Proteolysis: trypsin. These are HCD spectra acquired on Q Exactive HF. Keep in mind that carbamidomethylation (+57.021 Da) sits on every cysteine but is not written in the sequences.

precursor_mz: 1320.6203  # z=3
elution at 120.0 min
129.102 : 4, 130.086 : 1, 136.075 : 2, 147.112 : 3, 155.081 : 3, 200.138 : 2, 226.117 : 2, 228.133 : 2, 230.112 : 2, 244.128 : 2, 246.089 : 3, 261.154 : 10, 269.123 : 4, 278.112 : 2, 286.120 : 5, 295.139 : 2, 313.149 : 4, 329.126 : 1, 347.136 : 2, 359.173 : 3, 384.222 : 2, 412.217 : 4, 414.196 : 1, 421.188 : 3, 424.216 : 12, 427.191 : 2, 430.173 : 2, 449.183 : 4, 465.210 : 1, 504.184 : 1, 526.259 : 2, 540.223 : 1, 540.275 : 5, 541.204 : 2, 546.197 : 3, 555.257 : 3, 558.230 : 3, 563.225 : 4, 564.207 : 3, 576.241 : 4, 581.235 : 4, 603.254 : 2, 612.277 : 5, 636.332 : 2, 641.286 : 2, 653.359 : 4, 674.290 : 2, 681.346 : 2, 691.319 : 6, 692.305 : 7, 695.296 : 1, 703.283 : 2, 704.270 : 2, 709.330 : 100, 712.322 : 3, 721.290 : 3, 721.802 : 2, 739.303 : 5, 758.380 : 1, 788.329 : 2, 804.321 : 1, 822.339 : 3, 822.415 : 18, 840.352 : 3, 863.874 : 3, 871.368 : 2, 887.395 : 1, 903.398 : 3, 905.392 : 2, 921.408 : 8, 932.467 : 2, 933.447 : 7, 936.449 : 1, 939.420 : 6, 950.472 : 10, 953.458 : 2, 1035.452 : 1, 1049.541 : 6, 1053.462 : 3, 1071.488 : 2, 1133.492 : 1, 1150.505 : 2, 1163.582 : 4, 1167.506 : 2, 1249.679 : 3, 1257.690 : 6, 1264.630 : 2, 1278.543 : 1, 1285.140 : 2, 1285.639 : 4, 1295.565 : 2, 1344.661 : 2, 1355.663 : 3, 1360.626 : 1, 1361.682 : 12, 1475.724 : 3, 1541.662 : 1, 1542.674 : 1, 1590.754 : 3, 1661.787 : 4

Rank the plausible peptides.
{"MGGTTQYTVNNQM[+15.9949]VNATLMNIADNPTNVQLPGMYNK": "almost certain, 98%"}

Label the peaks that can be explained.
y1 (147.112), y2 (261.154), y3 (424.216), y4 (555.257), y5 (612.277), y6 (709.330), y7 (822.415), y8 (950.472), y9 (1049.541), y10 (1163.582), y11 (1264.630), y12 (1361.682), y12²⁺ (681.346), y13 (1475.724), y14 (1590.754), y15 (1661.787), b3 (246.089), b4 (347.136), b6 (576.241), b7 (739.303), b8 (840.352), b9 (939.420), b10 (1053.462), b11 (1167.506), b12 (1295.565), b14 (1541.662), y1-H2O (129.102), y1-NH3 (130.086), y2-NH3 (244.128), y6-NH3 (692.305), y8-NH3 (933.447), y12-NH3 (1344.661), y17-NH3²⁺ (936.449), b4-H2O (329.126), b5-H2O (430.173), b6-H2O (558.230), b7-H2O (721.290), b8-H2O (822.339), b9-H2O (921.408), b10-H2O (1035.452), b12-NH3 (1278.543), internal-PG (155.081), internal-NI-CO (200.138), internal-NI (228.133), internal-TQ (230.112), internal-YN (278.112), internal-PGM (286.120), internal-NPT-H2O (295.139), internal-NPT (313.149), internal-LMN (359.173), internal-PTNV (412.217), internal-NIAD (414.196), internal-NPTN (427.191), internal-PGMY (449.183), internal-NNQM[+15.9949] (504.184), internal-PTNVQ (540.275), internal-PGMYN (563.225), internal-PTNVQL (653.359), immonium Y (136.075), b14+i (1542.674)

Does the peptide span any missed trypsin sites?
Missed sites: 0.

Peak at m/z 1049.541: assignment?
That peak, m/z 1049.541, is y9: the last 9 residues (VQLPGMYNK), charge 1+.

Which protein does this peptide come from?
Ribulose bisphosphate carboxylase/oxygenase activase, chloroplastic (RCA, P10896, Arabidopsis thaliana), residues 237 to 272 (not unique: other genes encoding it, 1).

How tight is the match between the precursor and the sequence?
The m/z should be 1320.6180 in theory, so the error is +1.7 ppm.